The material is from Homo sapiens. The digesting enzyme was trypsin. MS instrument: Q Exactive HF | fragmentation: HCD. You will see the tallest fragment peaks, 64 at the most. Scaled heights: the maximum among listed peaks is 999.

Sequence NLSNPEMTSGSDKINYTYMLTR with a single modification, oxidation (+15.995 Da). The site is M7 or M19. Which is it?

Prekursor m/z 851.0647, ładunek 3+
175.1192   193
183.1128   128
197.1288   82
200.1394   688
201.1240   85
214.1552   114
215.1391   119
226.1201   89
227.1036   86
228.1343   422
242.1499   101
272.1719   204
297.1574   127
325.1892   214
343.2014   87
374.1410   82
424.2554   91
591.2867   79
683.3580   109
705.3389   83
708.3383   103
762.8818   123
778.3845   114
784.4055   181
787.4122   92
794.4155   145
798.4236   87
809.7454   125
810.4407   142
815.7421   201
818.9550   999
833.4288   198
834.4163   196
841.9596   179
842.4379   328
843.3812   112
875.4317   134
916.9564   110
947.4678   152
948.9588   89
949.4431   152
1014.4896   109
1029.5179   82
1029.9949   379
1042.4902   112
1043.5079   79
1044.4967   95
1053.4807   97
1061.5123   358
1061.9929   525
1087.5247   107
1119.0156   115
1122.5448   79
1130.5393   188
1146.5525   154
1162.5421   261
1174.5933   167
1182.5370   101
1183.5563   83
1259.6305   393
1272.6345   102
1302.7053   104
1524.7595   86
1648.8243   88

Result: site M7, NLSNPEM[+15.9949]TSGSDKINYTYMLTR. Putting the modification on M7 matches y6 at 784.4055, y8 at 1061.5123 and y9 at 1174.5933; putting it on M19 does not.

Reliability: almost certain
Interpreted peaks:
m/z 175.12: y1
m/z 683.36: y5
m/z 784.41: y6
m/z 947.47: y7
m/z 1061.51: y8
m/z 1174.59: y9
m/z 1302.71: y10
m/z 1648.82: y14
m/z 875.43: y15^2
m/z 948.96: y16^2
m/z 1061.99: y18^2
m/z 1119.02: y19^2
m/z 1162.54: y20^2
m/z 228.13: b2
m/z 1043.51: y8-H2O
m/z 1044.50: y8-NH3
m/z 1029.99: y18-CH4SO^2
m/z 1053.48: y18-NH3^2
m/z 1130.54: y20-CH4SO^2
m/z 297.16: b3-H2O
m/z 200.14: a2
m/z 374.14: PEM[+15.9949] internal